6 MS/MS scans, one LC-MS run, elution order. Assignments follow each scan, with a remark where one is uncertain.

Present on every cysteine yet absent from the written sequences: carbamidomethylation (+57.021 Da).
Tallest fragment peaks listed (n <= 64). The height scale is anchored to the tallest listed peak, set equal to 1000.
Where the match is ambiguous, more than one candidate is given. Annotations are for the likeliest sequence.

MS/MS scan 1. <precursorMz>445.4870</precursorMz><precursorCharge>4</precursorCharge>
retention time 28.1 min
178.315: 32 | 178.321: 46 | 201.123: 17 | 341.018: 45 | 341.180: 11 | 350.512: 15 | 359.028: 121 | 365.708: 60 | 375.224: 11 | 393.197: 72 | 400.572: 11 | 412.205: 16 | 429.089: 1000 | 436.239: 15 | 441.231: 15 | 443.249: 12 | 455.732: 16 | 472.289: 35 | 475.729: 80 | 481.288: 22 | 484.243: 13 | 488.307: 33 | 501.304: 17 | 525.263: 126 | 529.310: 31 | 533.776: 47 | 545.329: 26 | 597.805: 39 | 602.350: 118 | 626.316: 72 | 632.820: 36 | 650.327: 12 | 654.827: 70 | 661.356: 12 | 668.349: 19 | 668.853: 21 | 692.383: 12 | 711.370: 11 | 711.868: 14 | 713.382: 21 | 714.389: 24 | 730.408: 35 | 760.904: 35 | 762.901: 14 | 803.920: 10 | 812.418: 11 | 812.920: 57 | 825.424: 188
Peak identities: c16 2+ (825.424), b10 2+ (525.263), y6 (602.350), b9 2+ (475.729), c12 2+ (626.316), b11 3+ (393.197), c13 2+ (654.827), y7 2+ (365.708), y16-NH3 2+ (812.920), c10 2+ (533.776), c11 2+ (597.805), c15 2+ (760.904), z4 (472.289), y7 (730.408), y4 (488.307), z5 (529.310), y5 (545.329), z7 (714.389), c4 (481.288), y7-NH3 (713.382), c8 2+ (455.732), b12 3+ (412.205), p-NH3 4+ (441.231), b10 3+ (350.512), c14 2+ isotope (711.868), z15 2+ (762.901), c9 2+ (484.243), z13 2+ (650.327), c6 (692.383), y3 (375.224), c14 2+ (711.370)
Peptide matches:
1. HTKPNPMSGVQGGIVEK (prob. 0.85)
2. HTKPNPM(+15.99)AGVQGGIVEK (prob. 0.15)
Backbone bonds with an ion: 12 of 16
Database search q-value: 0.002

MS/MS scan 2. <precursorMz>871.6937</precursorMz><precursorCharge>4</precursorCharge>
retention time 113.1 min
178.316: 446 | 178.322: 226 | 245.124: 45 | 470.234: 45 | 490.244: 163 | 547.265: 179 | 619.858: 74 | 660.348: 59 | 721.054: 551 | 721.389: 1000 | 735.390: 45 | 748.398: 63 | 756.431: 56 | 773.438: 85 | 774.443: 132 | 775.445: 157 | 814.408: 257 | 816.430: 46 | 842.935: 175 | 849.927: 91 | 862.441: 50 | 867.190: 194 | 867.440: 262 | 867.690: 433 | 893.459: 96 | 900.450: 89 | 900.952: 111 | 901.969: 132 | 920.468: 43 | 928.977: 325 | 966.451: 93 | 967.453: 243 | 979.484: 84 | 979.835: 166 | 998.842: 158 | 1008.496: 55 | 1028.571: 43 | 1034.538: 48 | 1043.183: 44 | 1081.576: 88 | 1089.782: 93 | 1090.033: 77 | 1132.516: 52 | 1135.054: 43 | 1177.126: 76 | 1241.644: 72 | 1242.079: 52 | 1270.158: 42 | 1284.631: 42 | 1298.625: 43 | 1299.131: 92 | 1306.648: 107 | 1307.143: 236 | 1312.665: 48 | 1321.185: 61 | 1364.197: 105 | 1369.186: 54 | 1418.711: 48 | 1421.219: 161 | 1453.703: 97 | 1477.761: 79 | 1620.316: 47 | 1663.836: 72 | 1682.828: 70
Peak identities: p-NH3 4+ isotope (867.690), b18 2+ (928.977), p-NH3 4+ (867.440), y16 2+ (814.408), p-H2O 4+ (867.190), y5 (547.265), b16 2+ (842.935), y4 (490.244), c28 2+ (1421.219), c17 2+ (901.969), y18 2+ isotope (900.952), c27 2+ (1364.197), b17 2+ (893.459), y17 2+ (849.927), y18 2+ (900.450), y20 2+ (979.484), c29 2+ (1477.761), c23 2+ (1177.126), c24 2+ (1241.644), c33 2+ (1663.836), z17 (1682.828), c6 (748.398), y6 (660.348), z28 2+ (1369.186), z11 (1132.516), c7 (862.441), z29 2+ (1418.711), c20 2+ (1034.538), c32 2+ (1620.316), b13 2+ (735.390), y2-NH3 (245.124), z24 2+ (1135.054), b18-NH3 2+ (920.468), c25 2+ (1270.158)
Peptide matches:
1. KEYPNVNIQIQAAGSATAPPALTEGTSNLGPMSR (prob. 0.85)
2. EKYPNVNIQIQAAGSATAPPALTEGTSNLGPMSR (prob. 0.10)
Backbone bonds with an ion: 19 of 33
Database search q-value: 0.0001

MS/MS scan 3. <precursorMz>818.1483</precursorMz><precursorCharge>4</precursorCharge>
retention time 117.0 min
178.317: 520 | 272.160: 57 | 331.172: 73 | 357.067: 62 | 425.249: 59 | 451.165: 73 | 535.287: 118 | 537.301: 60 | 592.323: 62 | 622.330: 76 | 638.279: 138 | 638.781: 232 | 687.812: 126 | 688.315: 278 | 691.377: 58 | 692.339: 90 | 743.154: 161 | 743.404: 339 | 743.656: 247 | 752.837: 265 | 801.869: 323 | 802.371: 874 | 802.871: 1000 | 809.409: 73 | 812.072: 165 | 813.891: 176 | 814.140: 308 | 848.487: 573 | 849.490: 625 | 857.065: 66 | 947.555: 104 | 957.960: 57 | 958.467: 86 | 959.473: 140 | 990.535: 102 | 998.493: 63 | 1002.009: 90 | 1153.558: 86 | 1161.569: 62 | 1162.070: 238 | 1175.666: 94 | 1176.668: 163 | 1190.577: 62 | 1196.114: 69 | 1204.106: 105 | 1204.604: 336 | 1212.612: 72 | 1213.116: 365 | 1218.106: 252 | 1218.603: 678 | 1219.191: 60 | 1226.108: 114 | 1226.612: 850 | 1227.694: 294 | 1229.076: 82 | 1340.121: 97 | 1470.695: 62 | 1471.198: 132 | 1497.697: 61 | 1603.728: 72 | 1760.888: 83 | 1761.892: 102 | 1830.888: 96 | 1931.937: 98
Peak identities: p-NH3 4+ isotope (814.140), p-NH3 4+ (813.891), c27 2+ isotope (1471.198), z26 2+ (1340.121), z3 (331.172), c27 2+ (1470.695), c4 (592.323)
Peptide matches:
1. LFQWNGDKAESGYACPSIAQTAATLQNEAK (prob. 0.60)
Apparently also in the isolation window: QGQM(+15.99)LTEDENIVEVPLTVQYK, charge 3, m/z 817.41; its peaks: y4 (537.301), y7 (848.487), y8 (947.555), y10 (1175.666)

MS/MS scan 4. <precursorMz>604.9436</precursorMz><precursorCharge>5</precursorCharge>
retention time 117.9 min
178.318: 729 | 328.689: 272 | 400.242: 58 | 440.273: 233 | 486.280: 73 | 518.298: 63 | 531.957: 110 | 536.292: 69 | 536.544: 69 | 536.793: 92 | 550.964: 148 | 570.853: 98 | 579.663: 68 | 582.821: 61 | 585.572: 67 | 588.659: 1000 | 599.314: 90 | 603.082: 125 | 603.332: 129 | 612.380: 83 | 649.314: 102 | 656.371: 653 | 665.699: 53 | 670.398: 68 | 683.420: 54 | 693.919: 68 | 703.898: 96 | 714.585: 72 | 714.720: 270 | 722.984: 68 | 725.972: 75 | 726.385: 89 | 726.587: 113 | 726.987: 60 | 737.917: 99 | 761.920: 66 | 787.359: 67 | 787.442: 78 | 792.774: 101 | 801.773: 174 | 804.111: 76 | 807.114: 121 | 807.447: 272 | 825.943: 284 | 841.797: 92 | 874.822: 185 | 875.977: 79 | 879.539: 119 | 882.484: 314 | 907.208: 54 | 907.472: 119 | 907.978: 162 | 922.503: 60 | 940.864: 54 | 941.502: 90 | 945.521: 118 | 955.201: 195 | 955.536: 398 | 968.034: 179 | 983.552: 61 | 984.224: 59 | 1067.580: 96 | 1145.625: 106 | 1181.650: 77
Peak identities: c29 3+ isotope (955.536), b21 3+ (714.720), y9 2+ (440.273), c29 3+ (955.201), c26 3+ (874.822), y9 (879.539), z28 3+ (945.521), c11 2+ (570.853), z14 2+ (703.898), c25 3+ (841.797), b19 2+ (941.502), y6 (612.380), z4 (400.242), y7 (683.420), b20 3+ (665.699)
Peptide matches:
1. GLKPLAVIHGHAAFADEPGLFPVAPVGAIR (prob. 0.90)
Backbone bonds with an ion: 11 of 29
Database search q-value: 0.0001

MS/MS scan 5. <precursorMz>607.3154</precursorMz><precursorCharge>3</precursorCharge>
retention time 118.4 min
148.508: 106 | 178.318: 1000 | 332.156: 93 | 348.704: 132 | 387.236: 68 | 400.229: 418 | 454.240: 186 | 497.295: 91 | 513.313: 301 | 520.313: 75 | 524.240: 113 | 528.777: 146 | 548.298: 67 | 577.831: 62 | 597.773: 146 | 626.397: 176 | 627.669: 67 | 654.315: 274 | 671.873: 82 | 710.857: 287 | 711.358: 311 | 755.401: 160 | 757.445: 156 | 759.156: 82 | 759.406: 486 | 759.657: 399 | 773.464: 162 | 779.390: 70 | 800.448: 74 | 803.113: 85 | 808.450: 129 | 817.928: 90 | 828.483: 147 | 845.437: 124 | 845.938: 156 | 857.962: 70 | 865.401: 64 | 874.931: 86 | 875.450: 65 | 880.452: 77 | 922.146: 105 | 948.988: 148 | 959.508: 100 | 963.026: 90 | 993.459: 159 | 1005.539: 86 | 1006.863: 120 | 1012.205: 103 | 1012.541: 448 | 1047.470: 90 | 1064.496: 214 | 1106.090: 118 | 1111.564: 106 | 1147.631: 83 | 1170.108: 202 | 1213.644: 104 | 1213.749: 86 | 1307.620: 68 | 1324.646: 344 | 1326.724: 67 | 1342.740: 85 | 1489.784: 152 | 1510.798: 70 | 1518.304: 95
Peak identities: y3 (400.229), c13 (1324.646), y4 (513.313), c11 (1064.496), y5 (626.397), y6 (773.464), c10 (993.459), z6 (757.445), z16 2+ isotope (845.938), z14 (1489.784), z7 (828.483), z16 2+ (845.437), z12 (1213.644), c3 (332.156), z4 (497.295), y15 2+ (817.928), b11 (1047.470), y13 (1342.740), y13 2+ (671.873), b13 (1307.620), y6 2+ (387.236), z13 (1326.724), c8 (865.401)
Peptide matches:
1. NAEYLAGEGAAFLLPQR (prob. 0.99)
Backbone bonds with an ion: 11 of 16
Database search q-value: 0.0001

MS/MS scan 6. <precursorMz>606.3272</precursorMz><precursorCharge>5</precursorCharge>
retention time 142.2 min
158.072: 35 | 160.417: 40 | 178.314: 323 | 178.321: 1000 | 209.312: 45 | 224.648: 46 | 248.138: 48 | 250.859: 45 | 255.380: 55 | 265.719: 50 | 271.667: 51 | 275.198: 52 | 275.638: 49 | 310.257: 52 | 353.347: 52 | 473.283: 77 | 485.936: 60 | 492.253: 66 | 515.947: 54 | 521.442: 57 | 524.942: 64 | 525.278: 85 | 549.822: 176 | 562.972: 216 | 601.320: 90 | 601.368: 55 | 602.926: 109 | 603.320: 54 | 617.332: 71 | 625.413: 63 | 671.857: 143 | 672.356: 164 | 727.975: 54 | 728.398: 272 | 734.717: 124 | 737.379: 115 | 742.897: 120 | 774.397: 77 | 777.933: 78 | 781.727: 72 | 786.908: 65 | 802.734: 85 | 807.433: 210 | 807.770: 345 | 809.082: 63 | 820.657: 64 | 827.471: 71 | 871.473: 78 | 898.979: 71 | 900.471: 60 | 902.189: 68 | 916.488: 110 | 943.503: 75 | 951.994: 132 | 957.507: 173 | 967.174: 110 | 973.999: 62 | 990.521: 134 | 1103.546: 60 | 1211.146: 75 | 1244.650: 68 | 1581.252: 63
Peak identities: y13 2+ (728.398), y10 2+ (549.822), c25 3+ (957.507), y12 2+ isotope (672.356), y12 2+ (671.857), z19 3+ (734.717), b12 2+ (737.379), c15 2+ (916.488), b13 3+ isotope (525.278), y14 2+ (777.933), c10 2+ (617.332), c7 (827.471), b13 2+ (786.908), b13 3+ (524.942), c5 (625.413), c16 2+ (973.999), y13 3+ (485.936), z4 2+ (271.667)
Peptide matches:
1. LRPQLSDDKYAWVLEDGAELVANLRR (prob. 0.90)
Backbone bonds with an ion: 10 of 25
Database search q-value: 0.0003

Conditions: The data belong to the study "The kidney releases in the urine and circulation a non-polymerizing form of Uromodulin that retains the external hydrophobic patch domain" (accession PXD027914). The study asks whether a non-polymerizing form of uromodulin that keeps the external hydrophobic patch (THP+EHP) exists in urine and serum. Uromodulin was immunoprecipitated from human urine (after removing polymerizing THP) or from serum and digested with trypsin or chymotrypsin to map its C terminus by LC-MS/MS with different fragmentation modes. Recorded for this sample: organism: Homo sapiens; method: Orbitrap Fusion Lumos, trypsin digest, EThcD. Cleavage enzyme: trypsin. The fragments were produced by EThcD.